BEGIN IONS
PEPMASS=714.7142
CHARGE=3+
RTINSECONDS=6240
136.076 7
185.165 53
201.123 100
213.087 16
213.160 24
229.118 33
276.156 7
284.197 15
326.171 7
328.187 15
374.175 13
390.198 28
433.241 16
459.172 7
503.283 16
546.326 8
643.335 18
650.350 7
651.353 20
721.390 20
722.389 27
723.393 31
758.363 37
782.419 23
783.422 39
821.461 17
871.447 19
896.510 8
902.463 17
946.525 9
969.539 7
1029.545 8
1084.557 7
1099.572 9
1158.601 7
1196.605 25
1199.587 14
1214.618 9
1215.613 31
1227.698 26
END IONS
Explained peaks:
758.363: y6
1196.605: y10
871.447: y7
643.335: y5
946.525: b8
136.076: imm Y
1158.601: b10
Proposed peptides:
  KLDVYIDVPDIIDISHMR, probability 90%
Chemical formula: C96H156N24O29S
Calculated mass: 2141.1191 Da
Intensity explained: 15%
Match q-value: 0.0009
Protein: Ubiquitin carboxyl-terminal hydrolase (KK1_044075, A0A151QXE0)
Protein positions: 580-597
Order taken from the database: K1-V8, P9-D10, I14-R18

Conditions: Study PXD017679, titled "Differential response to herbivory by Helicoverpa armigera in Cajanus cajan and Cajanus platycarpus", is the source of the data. Species: Cajanus cajan. Conditions of this sample: material: leaf. Digested with trypsin. Instrument used: Q Exactive HF.